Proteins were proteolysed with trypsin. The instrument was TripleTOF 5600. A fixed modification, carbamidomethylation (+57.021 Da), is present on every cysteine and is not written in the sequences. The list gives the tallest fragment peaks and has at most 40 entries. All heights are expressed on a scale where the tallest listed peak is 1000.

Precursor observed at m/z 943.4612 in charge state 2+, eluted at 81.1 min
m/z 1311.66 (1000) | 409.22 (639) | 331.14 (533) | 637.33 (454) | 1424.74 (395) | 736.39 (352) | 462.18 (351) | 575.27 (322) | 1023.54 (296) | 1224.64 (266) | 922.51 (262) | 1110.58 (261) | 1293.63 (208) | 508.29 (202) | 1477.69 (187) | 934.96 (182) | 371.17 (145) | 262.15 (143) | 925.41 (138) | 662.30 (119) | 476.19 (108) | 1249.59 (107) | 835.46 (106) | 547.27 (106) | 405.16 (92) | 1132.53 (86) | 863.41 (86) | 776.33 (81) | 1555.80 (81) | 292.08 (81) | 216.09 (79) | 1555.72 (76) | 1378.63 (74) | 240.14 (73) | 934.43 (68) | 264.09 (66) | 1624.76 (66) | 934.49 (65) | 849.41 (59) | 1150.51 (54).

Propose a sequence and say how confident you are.
AVCMISNSTSVVEVFSR, 99%

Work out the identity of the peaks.
y2 (262.15) | b3 (331.14) | int(CMI) (405.16) | y3 (409.22) | b4 (462.18) | y4 (508.29) | y10-NH3²⁺ (547.27) | b5 (575.27) | y5 (637.33) | b6 (662.30) | y6 (736.39) | y7 (835.46) | y15-H2O²⁺ (849.41) | y8 (922.51) | precursor-NH3²⁺ (934.96) | y9 (1023.54) | y10 (1110.58) | b11-H2O (1132.53) | b11 (1150.51) | y11 (1224.64) | b12 (1249.59) | y12-H2O (1293.63) | y12 (1311.66) | b13 (1378.63) | y13 (1424.74) | b14 (1477.69) | y14 (1555.80) | b15 (1624.76)